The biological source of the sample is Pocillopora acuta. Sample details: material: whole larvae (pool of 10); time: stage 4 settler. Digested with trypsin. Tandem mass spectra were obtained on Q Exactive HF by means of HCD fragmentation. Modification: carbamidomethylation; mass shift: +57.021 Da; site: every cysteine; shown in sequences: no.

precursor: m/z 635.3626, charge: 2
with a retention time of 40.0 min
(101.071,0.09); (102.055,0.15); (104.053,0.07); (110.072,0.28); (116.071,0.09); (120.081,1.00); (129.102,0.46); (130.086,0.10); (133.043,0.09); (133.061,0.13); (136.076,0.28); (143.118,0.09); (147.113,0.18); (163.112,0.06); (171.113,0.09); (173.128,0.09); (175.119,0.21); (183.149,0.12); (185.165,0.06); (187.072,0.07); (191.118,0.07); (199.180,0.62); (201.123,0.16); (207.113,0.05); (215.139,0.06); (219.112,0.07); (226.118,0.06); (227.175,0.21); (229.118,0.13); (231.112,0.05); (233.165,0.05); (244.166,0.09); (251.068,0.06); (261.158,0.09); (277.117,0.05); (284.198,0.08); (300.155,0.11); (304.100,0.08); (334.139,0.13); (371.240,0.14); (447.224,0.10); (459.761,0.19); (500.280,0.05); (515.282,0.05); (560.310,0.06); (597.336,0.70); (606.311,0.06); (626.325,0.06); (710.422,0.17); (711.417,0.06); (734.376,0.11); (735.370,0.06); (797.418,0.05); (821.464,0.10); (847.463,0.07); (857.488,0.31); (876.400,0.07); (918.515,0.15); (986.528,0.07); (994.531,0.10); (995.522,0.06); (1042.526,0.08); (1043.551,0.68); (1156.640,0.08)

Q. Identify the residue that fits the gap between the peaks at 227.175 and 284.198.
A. The spacing comes out at 57.023. That corresponds to glycine (G), residue mass 57.021.

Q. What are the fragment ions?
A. 175.12 -> y(1) +R, 371.24 -> y(3) +PV, 500.28 -> y(4) +E, 597.34 -> y(5) +P, 710.42 -> y(6) +L, 857.49 -> y(7) +F, 986.53 -> y(8) +E, 1043.55 -> y(9) +G, 1156.64 -> y(10) +L, 227.18 -> b(2) +LL, 284.20 -> b(3) +G, 560.31 -> b(5) +EF, 199.18 -> a(2), 143.12 -> int. LG-CO, 171.11 -> int. LG, 187.07 -> int. GE, 233.17 -> int. FL-CO, 261.16 -> int. FL, 277.12 -> int. EF, 300.16 -> int. LGE, 334.14 -> int. GEF, 447.22 -> int. LGEF, 102.06 -> imm(E), 120.08 -> imm(F)

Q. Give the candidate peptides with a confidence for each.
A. LLGEFLPEPVR (firm)

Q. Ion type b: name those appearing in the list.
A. b2, b3 and b5.

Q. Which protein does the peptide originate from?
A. Uncharacterized protein (pdam_00002826, A0A3M6U8R9, Pocillopora damicornis), residues 299 to 309; it is shared, with other genes numbering 1.